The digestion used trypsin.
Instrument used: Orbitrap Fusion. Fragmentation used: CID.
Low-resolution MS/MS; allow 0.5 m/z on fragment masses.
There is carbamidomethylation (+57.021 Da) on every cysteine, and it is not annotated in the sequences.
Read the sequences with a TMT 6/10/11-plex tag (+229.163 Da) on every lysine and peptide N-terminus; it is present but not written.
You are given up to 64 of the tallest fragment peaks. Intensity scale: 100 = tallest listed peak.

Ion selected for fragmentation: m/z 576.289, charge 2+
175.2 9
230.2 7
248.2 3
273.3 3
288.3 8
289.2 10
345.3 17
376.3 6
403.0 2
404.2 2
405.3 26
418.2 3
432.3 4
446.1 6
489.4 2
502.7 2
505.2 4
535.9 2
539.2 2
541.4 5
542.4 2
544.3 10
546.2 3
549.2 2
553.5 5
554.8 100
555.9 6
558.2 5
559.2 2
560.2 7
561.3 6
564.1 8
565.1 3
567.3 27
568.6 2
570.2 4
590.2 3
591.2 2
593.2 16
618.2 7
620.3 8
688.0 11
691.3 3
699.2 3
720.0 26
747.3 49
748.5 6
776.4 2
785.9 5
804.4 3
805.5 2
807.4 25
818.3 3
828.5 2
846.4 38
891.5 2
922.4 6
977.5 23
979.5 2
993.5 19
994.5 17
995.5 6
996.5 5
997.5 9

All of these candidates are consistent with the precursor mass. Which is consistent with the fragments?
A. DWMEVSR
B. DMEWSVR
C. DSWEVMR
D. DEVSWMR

Best fit: C

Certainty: 98%
Peak labels: {"747.3": "b4", "846.4": "b5", "567.3": "p-H2O++", "405.3": "y3", "807.4": "y6", "977.5": "b6", "345.3": "b1", "289.2": "y2-NH3", "175.2": "y1", "288.3": "y2-H2O", "618.2": "b3", "748.5": "b4 isotope", "432.3": "b2", "590.2": "a3", "828.5": "b5-H2O"}